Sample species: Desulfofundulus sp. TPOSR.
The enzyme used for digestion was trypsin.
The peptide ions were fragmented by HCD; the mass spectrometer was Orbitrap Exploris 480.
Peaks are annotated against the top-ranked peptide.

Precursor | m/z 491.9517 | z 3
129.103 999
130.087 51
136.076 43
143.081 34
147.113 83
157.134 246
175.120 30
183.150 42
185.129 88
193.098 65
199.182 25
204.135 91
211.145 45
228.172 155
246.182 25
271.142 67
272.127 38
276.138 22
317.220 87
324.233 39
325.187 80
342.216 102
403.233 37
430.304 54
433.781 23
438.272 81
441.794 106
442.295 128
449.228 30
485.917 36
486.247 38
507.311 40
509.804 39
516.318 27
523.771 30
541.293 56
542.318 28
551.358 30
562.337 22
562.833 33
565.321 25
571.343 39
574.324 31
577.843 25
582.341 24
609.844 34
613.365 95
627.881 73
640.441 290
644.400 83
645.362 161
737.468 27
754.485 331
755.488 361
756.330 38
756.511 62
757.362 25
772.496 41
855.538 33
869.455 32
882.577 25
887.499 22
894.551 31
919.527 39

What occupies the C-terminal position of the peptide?
K, that is, lysine.

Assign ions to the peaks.
147.11 → y1 +K
246.18 → y2 +V
644.40 → y6
772.50 → y7 +K
919.53 → y8 +M(+15.99)
509.80 → y9++ +V
574.32 → y10++ +E
609.84 → y11++ +A
645.36 → y12++ +A
185.13 → b2 +AL
129.10 → y1-H2O
130.09 → y1-NH3
754.49 → y7-H2O
855.54 → y8-CH4SO
565.32 → y10-H2O++
577.84 → y11-CH4SO++
613.37 → y12-CH4SO++
157.13 → a2
228.17 → a3
272.13 → internal-AAE

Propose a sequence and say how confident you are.
ALAAEVM(+15.99)KPSTLVK, probability 99%
Further peaks fit a co-eluting peptide: VKNPLILGK/2 at m/z 491.33, with y2 204.14, y3 317.22, b3 342.22, y4 430.30, y6 640.44, y8 882.58